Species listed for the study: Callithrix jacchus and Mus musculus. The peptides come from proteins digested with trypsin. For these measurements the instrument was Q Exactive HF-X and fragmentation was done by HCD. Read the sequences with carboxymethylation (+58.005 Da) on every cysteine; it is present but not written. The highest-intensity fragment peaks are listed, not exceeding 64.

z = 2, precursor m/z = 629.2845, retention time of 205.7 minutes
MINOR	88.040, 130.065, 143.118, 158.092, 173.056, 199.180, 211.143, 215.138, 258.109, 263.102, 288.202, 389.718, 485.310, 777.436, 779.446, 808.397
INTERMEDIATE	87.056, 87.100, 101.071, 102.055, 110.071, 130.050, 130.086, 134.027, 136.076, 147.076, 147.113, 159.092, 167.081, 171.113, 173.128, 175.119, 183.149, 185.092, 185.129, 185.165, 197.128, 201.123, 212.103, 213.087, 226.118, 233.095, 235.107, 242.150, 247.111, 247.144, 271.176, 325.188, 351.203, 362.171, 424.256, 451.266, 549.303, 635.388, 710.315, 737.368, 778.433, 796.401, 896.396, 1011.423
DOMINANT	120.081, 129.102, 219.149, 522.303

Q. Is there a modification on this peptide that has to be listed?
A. No, nothing to report.

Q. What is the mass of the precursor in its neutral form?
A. With 1.00728 as the proton mass, (m/z − 1.00728) × 2 = 1256.554 Da.

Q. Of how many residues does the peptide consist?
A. Residues: 10.

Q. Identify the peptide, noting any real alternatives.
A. FVDWCPTGFK
Match probability: 0.99
Lower-ranked matches: -

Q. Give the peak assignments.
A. 88.040 imm(D), 120.081 imm(F), 129.102 y1-H2O, 130.086 y1-NH3, 147.113 y1, 159.092 imm(W), 219.149 a2, 247.144 b2, 351.203 y3, 362.171 b3, 549.303 y5, 710.315 y6, 896.396 y7, 1011.423 y8

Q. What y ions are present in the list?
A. y1, y3, y5, y6, y7 and y8.

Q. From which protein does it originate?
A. Tubulin alpha chain-like 3 (Tubal3, Q3UX10, Mus musculus), residues 350 to 359; the same sequence is also encoded elsewhere (other genes: 17).

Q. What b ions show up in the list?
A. b2 and b3.